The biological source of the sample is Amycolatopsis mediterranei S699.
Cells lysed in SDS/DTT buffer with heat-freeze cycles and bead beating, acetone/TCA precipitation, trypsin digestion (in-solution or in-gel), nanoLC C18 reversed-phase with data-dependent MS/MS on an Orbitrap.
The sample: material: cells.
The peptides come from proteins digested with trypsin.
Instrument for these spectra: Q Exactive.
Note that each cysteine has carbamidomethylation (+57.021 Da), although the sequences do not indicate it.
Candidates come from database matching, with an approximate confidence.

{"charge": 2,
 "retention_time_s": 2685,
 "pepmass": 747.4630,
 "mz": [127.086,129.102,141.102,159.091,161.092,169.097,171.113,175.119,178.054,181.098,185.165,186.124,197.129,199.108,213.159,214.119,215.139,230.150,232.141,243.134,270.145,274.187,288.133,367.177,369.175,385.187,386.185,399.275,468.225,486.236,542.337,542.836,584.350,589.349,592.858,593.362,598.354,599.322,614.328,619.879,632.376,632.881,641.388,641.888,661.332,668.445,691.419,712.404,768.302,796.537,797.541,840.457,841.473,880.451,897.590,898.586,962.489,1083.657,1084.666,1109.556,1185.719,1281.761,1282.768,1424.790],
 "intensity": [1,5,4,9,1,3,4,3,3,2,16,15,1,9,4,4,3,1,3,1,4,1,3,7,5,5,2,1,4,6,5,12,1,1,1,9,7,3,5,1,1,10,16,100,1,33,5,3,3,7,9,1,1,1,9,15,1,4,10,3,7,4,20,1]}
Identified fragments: 175.119 = y1; 232.141 = y2; 668.445 = y6; 796.537 = y7; 897.590 = y8; 1083.657 = y9; 542.337 = y9 2+; 592.858 = y10 2+; 1281.761 = y11; 641.388 = y11 2+; 213.159 = b2; 584.350 = y10-NH3 2+; 632.376 = y11-H2O 2+; 632.881 = y11-NH3 2+; 185.165 = a2; 367.177 = PTW-H2O internal; 385.187 = PTW internal; 486.236 = PTWT internal; 614.328 = PTWTK internal; 159.091 = imm. W
Proposed peptides:
1. LVPTWTKPIIIGR, 0.99
Theoretical neutral mass: 1492.9130 Da
Explained intensity: 34%
Cleavages seen: 8 of 12
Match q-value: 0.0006
Protein: Isocitrate dehydrogenase [NADP] (RAM_04255, A0A9R0U699)
Residues: 120-132
Measured neutral mass: 1492.911 Da